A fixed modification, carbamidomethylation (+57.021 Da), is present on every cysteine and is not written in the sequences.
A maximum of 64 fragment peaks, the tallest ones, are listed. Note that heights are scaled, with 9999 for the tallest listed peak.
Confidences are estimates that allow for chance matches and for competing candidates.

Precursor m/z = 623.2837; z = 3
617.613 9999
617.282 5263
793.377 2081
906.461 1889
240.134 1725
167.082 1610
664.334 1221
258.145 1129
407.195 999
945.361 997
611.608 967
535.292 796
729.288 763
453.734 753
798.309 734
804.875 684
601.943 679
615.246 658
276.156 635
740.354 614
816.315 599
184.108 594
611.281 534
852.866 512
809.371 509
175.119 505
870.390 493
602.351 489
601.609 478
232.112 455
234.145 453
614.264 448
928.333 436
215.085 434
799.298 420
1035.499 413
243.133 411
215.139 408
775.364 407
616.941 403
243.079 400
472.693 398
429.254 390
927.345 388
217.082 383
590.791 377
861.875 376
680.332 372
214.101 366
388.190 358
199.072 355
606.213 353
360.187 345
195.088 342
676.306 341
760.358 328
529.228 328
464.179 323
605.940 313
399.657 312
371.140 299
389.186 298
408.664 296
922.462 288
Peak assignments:
internal SE-H2O 199.072
internal EL-CO 215.139
internal SE 217.082
a(2) 232.112
b(2)-NH3 243.079
internal EL 243.133
y(2)-H2O 258.145
y(2) 276.156
b(3)-H2O 371.140
y(6)-H2O 2+ 388.190
y(3)-H2O 389.186
y(3) 407.195
b(7)-NH3 2+ 408.664
y(7) 2+ 453.734
b(8)-H2O 2+ 472.693
y(4) 535.292
b(5)-H2O 614.264
b(5)-NH3 615.246
precursor-H2O 3+ 617.282
precursor-NH3 3+ 617.613
y(5) 664.334
y(11) 2+ 676.306
b(6)-NH3 729.288
y(12) 2+ 740.354
y(6)-H2O 775.364
y(6) 793.377
y(13) 2+ 804.875
b(7)-NH3 816.315
b(14)-NH3 2+ 852.866
y(14)-NH3 2+ 861.875
y(14) 2+ 870.390
y(7) 906.461
b(8)-NH3 945.361
y(8) 1035.499
Possible peptides:
#1 QMEKDNSELEEKMEK (confidence 0.99)
PTMs: none
Error: -2.5 ppm
Share of listed intensity explained: 70%
Bonds covered: 11 of 14
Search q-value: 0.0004
From protein: DNA repair protein RAD50 (RAD50, Q92878)
Taxon: Homo sapiens
Observed mass: 1866.829 Da
Order not fixed by the main ion series: D5-S7, E14-K15

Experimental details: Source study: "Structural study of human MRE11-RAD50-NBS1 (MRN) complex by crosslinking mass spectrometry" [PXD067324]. The sample was obtained from Homo sapiens. Digest: trypsin. Measurements were performed with Orbitrap Exploris 480 as the instrument. Fragment peaks have been charge-reduced to 1+ wherever their charge could be determined.